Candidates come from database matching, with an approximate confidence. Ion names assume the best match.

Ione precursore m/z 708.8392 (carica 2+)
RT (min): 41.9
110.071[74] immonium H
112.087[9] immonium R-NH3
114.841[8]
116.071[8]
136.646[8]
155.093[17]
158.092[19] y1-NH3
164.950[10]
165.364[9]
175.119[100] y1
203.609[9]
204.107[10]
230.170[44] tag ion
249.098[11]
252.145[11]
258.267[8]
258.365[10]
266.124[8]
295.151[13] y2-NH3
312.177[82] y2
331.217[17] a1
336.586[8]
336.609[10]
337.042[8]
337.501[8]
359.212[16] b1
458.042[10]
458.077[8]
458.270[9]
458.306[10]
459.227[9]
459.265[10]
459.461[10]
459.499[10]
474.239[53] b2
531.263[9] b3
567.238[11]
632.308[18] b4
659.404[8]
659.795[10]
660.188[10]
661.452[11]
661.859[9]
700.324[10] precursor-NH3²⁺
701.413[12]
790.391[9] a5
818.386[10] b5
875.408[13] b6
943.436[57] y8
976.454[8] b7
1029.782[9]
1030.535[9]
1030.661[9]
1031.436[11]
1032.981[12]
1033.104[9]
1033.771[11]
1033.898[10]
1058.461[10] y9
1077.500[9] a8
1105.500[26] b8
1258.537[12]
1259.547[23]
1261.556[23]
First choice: [+229.1629]-EDGTWGTEHR (99%)
Mass error: +0.4 ppm
Explained intensity: 57%
Cleavages seen: 9 of 9
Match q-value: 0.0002
Precursor neutral mass: 1415.664 Da

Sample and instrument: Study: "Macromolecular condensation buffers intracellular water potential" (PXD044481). Species of origin: Mus musculus. Sample conditions: material: primary lung fibroblasts; tmt channels: control, hypoosmotic, hyperosmotic, low temperature, high temperature (duplicates) mixed in one run. The sample was digested using trypsin. Instrument used: Q Exactive. Fragmentation used: HCD.